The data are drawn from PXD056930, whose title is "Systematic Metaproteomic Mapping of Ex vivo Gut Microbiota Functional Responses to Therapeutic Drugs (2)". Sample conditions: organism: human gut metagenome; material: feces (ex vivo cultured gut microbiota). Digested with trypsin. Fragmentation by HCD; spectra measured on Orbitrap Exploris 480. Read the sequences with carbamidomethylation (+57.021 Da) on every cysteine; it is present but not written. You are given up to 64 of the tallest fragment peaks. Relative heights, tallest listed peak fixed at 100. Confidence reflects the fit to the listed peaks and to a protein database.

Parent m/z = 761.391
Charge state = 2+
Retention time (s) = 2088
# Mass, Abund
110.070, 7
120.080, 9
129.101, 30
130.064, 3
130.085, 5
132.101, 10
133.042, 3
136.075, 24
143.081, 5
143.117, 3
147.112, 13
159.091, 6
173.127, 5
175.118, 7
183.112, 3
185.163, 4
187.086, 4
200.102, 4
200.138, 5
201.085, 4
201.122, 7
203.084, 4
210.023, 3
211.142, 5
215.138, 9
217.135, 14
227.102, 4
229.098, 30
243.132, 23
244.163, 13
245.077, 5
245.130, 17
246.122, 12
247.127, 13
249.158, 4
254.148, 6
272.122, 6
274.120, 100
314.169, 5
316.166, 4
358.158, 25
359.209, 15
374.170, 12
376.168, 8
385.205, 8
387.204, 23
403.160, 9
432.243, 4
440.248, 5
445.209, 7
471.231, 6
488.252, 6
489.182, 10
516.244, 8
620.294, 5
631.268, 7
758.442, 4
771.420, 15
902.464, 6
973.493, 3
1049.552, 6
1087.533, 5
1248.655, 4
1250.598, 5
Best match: SWAQYQAQDALIK (40%)
Fragment annotation:
274.120 b2
129.101 y1-H2O
136.075 imm(Y)
147.112 y1
246.122 a2
1049.552 y9
159.091 imm(W)
130.085 y1-NH3
758.442 y7
1248.655 y11